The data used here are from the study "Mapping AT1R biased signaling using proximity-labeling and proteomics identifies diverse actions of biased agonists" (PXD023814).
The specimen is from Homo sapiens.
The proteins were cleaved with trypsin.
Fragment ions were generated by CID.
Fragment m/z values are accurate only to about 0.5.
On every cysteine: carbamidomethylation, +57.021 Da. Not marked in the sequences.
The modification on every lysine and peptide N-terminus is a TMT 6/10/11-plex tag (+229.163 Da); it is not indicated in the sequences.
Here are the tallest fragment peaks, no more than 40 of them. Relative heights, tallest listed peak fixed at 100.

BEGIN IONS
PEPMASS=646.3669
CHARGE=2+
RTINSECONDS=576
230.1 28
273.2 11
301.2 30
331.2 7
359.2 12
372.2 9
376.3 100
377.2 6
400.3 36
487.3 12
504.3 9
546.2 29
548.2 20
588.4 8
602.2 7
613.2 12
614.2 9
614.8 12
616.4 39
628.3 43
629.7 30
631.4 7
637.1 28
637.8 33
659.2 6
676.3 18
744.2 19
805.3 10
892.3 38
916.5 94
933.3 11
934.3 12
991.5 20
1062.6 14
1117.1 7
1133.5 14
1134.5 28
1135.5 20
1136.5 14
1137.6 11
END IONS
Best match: AVSEQGDK
Confidence: 99%
Chemical formula: C49[13C]8H96N12[15N]2O19 | Monoisotopic mass: 1290.7185 Da | Bonds covered: 6 of 7 | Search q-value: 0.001 | Protein's organism: Homo sapiens | Measured neutral mass: 1290.719 Da | Order not fixed by the main ion series: G6-D7
Peak assignments:
376.3	y1
916.5	b7
616.4	b4
892.3	y6
400.3	b2
637.8	p-H2O^2+
301.2	b1
991.5	y7
548.2	y3
744.2	b5
676.3	y4
487.3	b3
359.2	y1-NH3
273.2	a1
805.3	y5
372.2	a2
588.4	a4
659.2	y4-NH3
377.2	y1 iso1